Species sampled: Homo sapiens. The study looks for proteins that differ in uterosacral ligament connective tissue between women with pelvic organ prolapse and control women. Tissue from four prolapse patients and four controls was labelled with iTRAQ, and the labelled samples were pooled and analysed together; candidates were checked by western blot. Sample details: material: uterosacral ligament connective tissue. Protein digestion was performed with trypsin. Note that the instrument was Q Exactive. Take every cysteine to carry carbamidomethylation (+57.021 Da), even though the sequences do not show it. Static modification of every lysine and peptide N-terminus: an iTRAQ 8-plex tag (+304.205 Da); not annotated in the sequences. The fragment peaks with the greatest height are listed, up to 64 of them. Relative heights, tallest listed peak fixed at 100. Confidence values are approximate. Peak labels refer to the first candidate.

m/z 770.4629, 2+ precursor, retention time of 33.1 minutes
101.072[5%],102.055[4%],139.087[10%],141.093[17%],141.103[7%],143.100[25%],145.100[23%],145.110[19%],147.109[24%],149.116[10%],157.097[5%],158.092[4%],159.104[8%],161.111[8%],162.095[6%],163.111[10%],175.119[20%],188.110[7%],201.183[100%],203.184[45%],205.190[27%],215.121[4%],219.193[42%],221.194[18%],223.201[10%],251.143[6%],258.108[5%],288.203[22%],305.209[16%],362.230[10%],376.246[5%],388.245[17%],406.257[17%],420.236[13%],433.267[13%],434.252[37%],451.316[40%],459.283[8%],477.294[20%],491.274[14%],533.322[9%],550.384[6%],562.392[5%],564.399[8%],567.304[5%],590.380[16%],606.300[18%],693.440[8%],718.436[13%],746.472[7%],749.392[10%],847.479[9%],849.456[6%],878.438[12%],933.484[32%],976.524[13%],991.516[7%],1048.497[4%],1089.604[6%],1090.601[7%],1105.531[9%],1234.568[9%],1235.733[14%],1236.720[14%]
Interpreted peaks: y1 = 451.32 | y2 = 564.40 | y3 = 693.44 | b1 = 406.26 | b2 = 477.29 | b3 = 590.38 | b4 = 718.44 | b5 = 847.48 | b6 = 976.52 | b7 = 1089.60 | b2-H2O = 459.28 | immonium Q = 101.07 | immonium E = 102.06 | whole tag = 305.21 | b7 isotope = 1090.60
First choice: TALQEEIK - 99%
Explained intensity: 20% | Bonds covered: 7 of 7 | Measured neutral mass: 1538.911 Da